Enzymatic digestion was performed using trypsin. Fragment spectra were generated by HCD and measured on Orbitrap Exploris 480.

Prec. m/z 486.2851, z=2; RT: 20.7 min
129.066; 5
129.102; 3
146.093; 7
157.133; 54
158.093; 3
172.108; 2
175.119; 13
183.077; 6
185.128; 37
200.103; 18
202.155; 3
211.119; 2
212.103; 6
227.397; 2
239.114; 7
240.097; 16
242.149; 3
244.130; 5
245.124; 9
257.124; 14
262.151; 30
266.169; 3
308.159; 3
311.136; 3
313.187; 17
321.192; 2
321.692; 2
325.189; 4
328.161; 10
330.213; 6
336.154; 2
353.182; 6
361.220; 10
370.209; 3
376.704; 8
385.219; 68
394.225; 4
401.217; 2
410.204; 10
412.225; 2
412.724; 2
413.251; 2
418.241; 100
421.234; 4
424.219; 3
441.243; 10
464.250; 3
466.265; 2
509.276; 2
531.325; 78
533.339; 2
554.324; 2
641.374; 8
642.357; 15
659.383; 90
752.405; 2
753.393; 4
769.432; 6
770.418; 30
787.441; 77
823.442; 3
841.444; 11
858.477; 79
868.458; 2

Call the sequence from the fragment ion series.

Precursor m/z 486.2851, charge 2+, neutral mass 970.556 Da.

y ions, from the C-terminus, starting at water plus a proton (19.018):
y1 175.119: +156.101 = R
y2 262.151: +87.032 = S
y3 361.220: +99.069 = V
y4 418.241: +57.021 = G
y5 531.325: +113.084 = L/I
y6 659.383: +128.058 = Q
y7 787.441: +128.058 = Q
y8 858.477: +71.036 = A
The gap from the last y ion to the whole peptide (MH+) is 113.09, which corresponds to L/I

b ions: N-terminus first, starting mass one proton (1.007):
b2 185.128: +184.121 = a gap consistent with A + L/I
b3 313.187: +128.059 = Q
b4 441.243: +128.056 = Q
b5 554.324: +113.081 = L/I

The matching sequence is IAQQLGVSR, which has a calculated mass of 970.556 Da. The mass differences alone cannot distinguish L from I.

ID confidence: 99%
Peaks accounted for: y1 (175.119); y2 (262.151); y3 (361.220); y4 (418.241); y5 (531.325); y5(2+) (266.169); y6 (659.383); y7 (787.441); y7(2+) (394.225); y8 (858.477); b2 (185.128); b3 (313.187); b4 (441.243); b5 (554.324); y1-NH3 (158.093); y2-NH3 (245.124); y4-NH3 (401.217); y6-H2O (641.374); y6-NH3 (642.357); y6-H2O(2+) (321.192); y7-H2O (769.432); y7-NH3 (770.418); y7-H2O(2+) (385.219); y8-NH3 (841.444); y8-NH3(2+) (421.234); b4-NH3 (424.219); a2 (157.133); a4 (413.251); int AQ-CO (172.108); int AQ (200.103); int QL (242.149); int GVS (244.130); int QQ (257.124); int AQQ (328.161); int QQL (370.209)